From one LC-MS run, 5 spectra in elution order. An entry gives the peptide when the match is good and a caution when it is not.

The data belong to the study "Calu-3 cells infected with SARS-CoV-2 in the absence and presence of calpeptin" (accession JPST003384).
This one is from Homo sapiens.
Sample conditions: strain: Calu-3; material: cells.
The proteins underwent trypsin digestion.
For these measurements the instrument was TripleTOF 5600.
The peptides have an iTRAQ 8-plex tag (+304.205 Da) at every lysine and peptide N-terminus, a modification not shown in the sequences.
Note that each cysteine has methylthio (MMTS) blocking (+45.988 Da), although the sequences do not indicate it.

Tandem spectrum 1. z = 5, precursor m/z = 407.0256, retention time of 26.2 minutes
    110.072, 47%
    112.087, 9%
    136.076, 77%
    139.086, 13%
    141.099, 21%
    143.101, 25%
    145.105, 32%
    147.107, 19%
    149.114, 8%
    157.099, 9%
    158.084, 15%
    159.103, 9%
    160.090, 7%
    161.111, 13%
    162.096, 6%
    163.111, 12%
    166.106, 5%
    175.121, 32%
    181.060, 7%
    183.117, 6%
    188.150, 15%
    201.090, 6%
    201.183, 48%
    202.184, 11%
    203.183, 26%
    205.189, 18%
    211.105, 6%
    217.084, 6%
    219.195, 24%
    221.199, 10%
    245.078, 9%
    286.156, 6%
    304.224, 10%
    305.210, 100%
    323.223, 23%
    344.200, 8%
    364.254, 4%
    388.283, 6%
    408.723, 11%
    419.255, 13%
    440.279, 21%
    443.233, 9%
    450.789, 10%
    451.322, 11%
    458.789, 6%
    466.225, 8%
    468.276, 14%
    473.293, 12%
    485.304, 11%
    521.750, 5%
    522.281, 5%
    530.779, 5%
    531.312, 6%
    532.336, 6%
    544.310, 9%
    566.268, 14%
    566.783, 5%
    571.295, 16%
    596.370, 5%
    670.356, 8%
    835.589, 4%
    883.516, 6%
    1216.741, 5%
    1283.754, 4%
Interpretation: YKAEDEVQRER
Certainty: 99%
Annotation:
Imm-R-NH3	112.09
Imm-Y	136.08
y1	175.12
y2-H2O	286.16
intact tag	305.21
y5²⁺	344.20
y6²⁺	408.72
a1	440.28
y3-NH3	443.23
b2²⁺	450.79
y7²⁺	466.23
b1	468.28
y8-H2O²⁺	521.75
y9²⁺	566.27
y4-NH3	571.30
y5-NH3	670.36

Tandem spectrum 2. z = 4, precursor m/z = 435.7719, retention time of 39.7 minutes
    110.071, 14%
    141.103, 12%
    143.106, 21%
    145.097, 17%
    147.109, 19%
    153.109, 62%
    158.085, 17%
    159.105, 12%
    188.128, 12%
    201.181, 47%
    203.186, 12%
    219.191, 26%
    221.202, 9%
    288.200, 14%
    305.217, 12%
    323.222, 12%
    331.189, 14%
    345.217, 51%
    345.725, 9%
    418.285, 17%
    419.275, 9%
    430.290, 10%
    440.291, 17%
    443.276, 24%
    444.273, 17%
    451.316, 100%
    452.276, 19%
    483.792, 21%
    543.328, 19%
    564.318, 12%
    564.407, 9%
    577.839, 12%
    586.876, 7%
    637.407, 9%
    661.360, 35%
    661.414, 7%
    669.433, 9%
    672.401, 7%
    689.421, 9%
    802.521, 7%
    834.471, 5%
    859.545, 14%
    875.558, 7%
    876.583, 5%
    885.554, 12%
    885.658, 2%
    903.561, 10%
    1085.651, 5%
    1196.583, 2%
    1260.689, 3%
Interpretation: RIDITLSSVK
Certainty: 85%
Annotation:
b3²⁺	345.22
y5²⁺	419.28
b5-H2O²⁺	443.28
y1	451.32
b5²⁺	452.28
b7-H2O²⁺	543.33
y3	637.41
b3-NH3	672.40
b3	689.42
b4	802.52
a5	875.56
b5-H2O	885.55
b5	903.56
b7-H2O	1085.65

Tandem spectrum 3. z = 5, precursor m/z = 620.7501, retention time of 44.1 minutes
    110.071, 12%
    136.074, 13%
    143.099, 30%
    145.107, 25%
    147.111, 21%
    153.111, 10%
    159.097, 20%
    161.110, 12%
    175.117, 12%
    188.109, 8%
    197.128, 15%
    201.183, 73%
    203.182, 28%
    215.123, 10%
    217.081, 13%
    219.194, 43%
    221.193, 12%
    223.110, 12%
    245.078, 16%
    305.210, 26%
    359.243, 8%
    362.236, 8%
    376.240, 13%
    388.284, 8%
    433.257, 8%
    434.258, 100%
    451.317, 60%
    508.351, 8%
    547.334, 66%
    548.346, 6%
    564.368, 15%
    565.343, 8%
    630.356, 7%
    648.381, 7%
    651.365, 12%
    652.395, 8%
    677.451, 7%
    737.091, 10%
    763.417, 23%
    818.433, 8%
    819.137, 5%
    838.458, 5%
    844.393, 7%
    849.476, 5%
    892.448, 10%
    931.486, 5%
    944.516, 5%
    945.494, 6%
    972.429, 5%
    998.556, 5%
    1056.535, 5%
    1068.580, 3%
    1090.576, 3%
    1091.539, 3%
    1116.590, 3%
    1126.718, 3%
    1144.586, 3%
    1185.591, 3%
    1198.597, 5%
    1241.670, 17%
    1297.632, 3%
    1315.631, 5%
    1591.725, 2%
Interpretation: ELTDEEAERLQLEIDQKK
Certainty: 70%
Annotation:
intact tag	305.21
y4³⁺	376.24
b1	434.26
y1	451.32
b2	547.33
b3	648.38
b4	763.42
b5	892.45
y4	1126.72

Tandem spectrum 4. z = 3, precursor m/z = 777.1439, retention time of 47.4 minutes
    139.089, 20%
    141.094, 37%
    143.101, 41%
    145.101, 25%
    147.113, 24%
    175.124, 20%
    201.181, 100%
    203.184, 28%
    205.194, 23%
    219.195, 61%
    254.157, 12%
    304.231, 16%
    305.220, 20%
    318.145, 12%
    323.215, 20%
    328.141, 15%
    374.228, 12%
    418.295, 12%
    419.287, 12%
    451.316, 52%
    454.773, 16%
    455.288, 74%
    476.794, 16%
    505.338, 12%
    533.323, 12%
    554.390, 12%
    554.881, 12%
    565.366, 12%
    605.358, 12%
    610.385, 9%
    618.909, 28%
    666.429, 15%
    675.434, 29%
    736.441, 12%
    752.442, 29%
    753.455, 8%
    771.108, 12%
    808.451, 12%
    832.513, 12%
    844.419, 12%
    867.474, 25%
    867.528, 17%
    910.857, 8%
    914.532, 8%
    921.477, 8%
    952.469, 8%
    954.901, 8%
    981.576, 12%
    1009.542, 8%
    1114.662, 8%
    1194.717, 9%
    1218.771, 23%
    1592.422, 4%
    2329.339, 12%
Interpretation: KGDILTLLNSTNK
Certainty: 99%
Annotation:
y1	451.32
b3²⁺	455.29
y2	565.37
b6-NH3²⁺	610.39
b7-H2O²⁺	666.43
b7²⁺	675.43
y4	753.46
b10²⁺	832.51
y5	867.47
y8	1194.72
b6-H2O	1218.77

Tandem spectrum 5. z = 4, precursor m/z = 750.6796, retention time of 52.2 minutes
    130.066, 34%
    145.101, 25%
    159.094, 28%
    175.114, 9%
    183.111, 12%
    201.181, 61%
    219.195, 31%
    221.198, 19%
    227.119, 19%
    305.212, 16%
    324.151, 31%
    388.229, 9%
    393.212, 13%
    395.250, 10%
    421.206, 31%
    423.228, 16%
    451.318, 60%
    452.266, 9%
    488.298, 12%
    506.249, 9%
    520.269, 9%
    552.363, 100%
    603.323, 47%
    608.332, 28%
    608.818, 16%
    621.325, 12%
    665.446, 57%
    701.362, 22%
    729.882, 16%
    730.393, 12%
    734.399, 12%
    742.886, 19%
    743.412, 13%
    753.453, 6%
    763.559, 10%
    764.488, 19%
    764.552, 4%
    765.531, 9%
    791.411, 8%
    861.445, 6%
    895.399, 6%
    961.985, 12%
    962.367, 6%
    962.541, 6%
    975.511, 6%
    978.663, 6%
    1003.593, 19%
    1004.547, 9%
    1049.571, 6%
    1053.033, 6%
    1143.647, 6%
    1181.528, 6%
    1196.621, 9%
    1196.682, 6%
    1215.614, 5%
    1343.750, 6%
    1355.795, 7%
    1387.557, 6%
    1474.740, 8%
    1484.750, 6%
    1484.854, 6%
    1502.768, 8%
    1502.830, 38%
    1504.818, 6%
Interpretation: VREVSQPDWTPPPEVTLVLTK
Certainty: 90%
Annotation:
Imm-W	159.09
intact tag	305.21
internal TPPP	393.21
internal PPPE	421.21
y1	451.32
y2	552.36
b8²⁺	608.33
internal PPPEVT	621.33
y3	665.45
b9²⁺	701.36
b10-H2O²⁺	742.89
b11-H2O²⁺	791.41
b14²⁺	961.99
y6	978.66
b6	1003.59
b16-H2O²⁺	1053.03
b10-H2O	1484.75
b10	1502.77